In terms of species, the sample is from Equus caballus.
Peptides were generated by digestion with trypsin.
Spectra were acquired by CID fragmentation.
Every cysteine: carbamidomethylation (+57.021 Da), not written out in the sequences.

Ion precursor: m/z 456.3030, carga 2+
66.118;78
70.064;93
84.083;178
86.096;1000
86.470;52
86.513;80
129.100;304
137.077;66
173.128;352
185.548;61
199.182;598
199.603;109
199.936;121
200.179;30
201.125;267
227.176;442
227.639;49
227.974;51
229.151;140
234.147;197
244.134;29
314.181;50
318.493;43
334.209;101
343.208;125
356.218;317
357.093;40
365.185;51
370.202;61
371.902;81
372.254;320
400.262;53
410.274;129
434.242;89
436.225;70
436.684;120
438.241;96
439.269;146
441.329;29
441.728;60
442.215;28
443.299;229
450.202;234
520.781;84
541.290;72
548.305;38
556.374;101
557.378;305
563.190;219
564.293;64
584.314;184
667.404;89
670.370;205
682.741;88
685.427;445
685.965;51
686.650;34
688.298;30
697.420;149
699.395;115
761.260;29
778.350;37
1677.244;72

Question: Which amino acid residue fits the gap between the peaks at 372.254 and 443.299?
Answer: The gap is 71.045, which matches alanine (A), residue mass 71.037.

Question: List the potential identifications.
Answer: LLELAKPK (confidence 85%); something else (confidence 15%)

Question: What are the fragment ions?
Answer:
L/I immonium 86.096
a2 199.182
y6 685.427
b2 227.176
y3 372.254
b3 356.218
y4 443.299
LAKP internal 410.274
y5 556.374
y6-H2O++ 334.209
P immonium 70.064
y6-H2O 667.404

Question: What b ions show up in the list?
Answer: b2 and b3.